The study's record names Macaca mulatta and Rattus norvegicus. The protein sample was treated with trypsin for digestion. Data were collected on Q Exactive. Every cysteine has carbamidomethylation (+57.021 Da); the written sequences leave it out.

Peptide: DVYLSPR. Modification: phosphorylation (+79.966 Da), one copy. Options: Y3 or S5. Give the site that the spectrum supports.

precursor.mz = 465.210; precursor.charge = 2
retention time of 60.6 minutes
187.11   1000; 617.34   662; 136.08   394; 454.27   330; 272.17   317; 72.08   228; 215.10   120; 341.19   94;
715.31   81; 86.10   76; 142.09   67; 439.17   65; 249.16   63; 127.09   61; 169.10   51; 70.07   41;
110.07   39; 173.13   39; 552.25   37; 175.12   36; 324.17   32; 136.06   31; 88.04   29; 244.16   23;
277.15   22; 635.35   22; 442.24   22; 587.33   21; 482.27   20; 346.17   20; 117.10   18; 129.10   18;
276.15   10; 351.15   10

S5 accounts for y3 at 439.17 and y4 at 552.25, which Y3 cannot do. S5 is the site: DVYLS[Phospho]PR.

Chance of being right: 0.99
Assigned peaks:
m/z 70.07: imm. P
m/z 72.08: imm. V
m/z 86.10: imm. L/I
m/z 88.04: a1
m/z 136.08: imm. Y
m/z 175.12: y1
m/z 187.11: a2
m/z 215.10: b2
m/z 249.16: internal-YL-28
m/z 272.17: y2
m/z 277.15: internal-YL
m/z 341.19: y3-98
m/z 439.17: y3
m/z 454.27: y4-98
m/z 552.25: y4
m/z 617.34: y5-98
m/z 715.31: y5